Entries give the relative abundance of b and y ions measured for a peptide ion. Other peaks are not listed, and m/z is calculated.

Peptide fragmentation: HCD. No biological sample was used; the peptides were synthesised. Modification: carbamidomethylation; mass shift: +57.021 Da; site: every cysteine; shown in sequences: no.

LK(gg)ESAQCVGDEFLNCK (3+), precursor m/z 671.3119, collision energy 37
147.113 40 y1
243.140 15 b3++
307.143 83 y2
356.229 30 b2
386.203 15 b6++
421.186 100 y3
466.219 10 b7++
485.272 29 b3
534.270 56 y4
572.304 23 b4
643.341 68 b5
681.339 44 y5
771.400 45 b6
810.381 25 y6
925.408 24 y7
931.430 22 b7
982.430 100 y8
1081.498 20 y9

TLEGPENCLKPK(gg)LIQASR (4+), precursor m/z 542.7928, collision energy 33
175.119 11 y1
215.139 60 b2
262.151 6 y2
287.669 3 y5++
333.188 23 y3
344.182 6 b3
401.203 4 b4
461.247 69 y4
465.280 3 y7++
498.256 3 b5
513.806 100 y8++
574.331 42 y5
577.854 40 y9++
589.989 62 y14+++
608.996 18 y15+++
634.396 20 y10++
687.415 24 y6
714.411 49 y11++
771.433 68 y12++
835.954 31 y13++
884.480 16 y14++
912.991 8 y15++
929.553 5 y7
1026.605 66 y8
1154.700 5 y9

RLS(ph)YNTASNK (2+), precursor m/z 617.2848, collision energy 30
147.113 88 y1
261.156 100 y2
270.192 60 b2
348.188 100 y3
408.176 21 b6++
419.225 33 y4
487.211 10 b8++
520.273 23 y5
600.254 12 b4
634.315 22 y6
714.297 36 b5
815.345 23 b6
886.382 18 b7
964.377 11 y8
973.414 37 b8
1087.457 46 b9

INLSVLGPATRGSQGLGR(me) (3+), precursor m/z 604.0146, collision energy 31
189.135 1 y1
228.134 41 b2
341.218 7 b3
428.250 3 b4
527.319 3 b5
557.310 23 y11++
585.821 87 y12++
642.363 93 y13++
688.374 2 y7
691.897 45 y14++
726.402 3 b15++
735.413 100 y15++
782.944 2 b16++
791.955 70 y16++
848.976 28 y17++

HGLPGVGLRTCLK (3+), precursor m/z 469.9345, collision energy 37
147.113 36 y1
195.088 100 b2
260.197 9 y2
308.172 65 b3
395.734 1 y6++
420.228 4 y3
424.245 5 y7++
444.264 2 b9++
462.246 54 b5
473.779 6 y8++
494.788 3 b10++
502.289 10 y9++
521.275 6 y4
550.816 93 y10++
561.314 14 b6
574.803 15 b11++
607.358 4 y11++
618.336 8 b7
631.345 2 b12++
635.869 4 y12++
677.376 7 y5
790.460 6 y6
847.482 43 y7
946.550 11 y8
1003.572 35 y9
1100.625 22 y10